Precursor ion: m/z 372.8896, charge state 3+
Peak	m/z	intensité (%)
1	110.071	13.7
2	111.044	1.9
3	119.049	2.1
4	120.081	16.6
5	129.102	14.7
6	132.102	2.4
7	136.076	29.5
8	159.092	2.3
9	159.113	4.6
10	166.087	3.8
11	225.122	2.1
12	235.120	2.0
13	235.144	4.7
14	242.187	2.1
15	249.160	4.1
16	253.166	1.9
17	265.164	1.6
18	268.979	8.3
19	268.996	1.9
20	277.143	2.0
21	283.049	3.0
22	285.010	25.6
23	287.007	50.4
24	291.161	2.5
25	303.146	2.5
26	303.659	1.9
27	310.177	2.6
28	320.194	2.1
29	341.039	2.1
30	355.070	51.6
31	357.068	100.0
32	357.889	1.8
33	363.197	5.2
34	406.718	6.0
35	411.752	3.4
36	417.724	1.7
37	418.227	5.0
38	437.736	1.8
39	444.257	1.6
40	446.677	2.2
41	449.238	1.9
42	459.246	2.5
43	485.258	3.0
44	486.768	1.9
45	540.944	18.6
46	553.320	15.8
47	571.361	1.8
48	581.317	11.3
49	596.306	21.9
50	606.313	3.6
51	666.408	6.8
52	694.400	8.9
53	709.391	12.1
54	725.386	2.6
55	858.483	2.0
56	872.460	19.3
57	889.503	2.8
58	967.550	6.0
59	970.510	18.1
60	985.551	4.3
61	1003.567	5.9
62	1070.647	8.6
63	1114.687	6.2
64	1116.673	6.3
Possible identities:
#1 IRSSHIKYI (very strong)
Mods: none; Precursor error: +1.6 ppm; Matched intensity: 19%; Bonds covered: 6 of 8; From protein: Acyl-protein thioesterase 1 (LYPLA1, O75608); Protein positions: 44-52; Species: Homo sapiens
Fragment ions: 110.071 [immonium H] | 132.102 [y1] | 136.076 [immonium Y] | 253.166 [b2-NH3] | 291.161 [b5(2+)] | 411.752 [b7(2+)] | 444.257 [b4] | 553.320 [a5] | 581.317 [b5] | 666.408 [a6] | 694.400 [b6] | 967.550 [b8-H2O] | 985.551 [b8] | 1003.567 [y8]

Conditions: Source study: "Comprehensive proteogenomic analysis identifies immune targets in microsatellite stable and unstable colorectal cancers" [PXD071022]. Sample source (organism): Homo sapiens. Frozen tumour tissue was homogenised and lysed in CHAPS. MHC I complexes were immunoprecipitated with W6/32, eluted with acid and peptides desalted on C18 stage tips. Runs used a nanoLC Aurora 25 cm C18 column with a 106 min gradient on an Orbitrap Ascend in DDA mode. Conditions of this sample: material: primary tumor tissue (colon); clinical group: colorectal adenocarcinoma; extract: HLA class I peptides (W6/32 immunoprecipitation). Protease digestion: not performed. Which instrument? Orbitrap Ascend.